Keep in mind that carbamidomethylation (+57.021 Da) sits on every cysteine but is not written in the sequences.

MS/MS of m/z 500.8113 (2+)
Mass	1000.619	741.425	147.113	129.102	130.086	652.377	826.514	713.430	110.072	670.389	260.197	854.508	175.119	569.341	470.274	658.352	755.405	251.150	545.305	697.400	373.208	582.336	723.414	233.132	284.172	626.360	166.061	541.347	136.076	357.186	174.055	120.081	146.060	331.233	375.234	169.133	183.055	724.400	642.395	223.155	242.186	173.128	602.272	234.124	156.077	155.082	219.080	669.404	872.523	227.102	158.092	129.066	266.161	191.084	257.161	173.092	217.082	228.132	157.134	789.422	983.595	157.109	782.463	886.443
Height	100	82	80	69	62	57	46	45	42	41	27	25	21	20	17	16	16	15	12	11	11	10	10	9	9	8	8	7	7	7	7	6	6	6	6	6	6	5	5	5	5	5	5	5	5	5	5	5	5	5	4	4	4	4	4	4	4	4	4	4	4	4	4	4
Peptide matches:
1) RAELVTALK - firm
Mods: none
Share of listed intensity explained: 69%
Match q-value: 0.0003
Order taken from the database: R1-E3
Annotated peaks: {"129.102": "y1-H2O", "130.086": "y1-NH3", "147.113": "y1", "155.082": "int. TA-H2O", "173.092": "int. TA", "242.186": "y2-H2O", "260.197": "y2", "331.233": "y3", "357.186": "b3", "470.274": "b4", "541.347": "a5", "569.341": "b5", "642.395": "a6", "652.377": "b6-H2O", "670.389": "b6", "713.430": "a7", "723.414": "b7-H2O", "724.400": "b7-NH3", "741.425": "b7", "826.514": "a8", "854.508": "b8", "1000.619": "precursor"}

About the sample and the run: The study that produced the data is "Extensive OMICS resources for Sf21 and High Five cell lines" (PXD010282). Species in the dataset: Spodoptera frugiperda and Trichoplusia ni. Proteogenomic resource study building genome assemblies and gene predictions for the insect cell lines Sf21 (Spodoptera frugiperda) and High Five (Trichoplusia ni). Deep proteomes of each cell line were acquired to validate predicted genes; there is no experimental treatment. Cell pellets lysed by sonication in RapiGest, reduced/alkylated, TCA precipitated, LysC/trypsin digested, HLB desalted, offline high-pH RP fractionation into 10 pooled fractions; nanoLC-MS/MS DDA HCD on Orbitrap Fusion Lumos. The sample: strain: Sf21; material: cells; extract: tryptic peptides, high pH reversed-phase prefractionated; method: MaxQuant Andromeda peak list, HCD FTMS. The sample was digested using trypsin. Charge deconvolution was applied to those fragments whose charge was readable.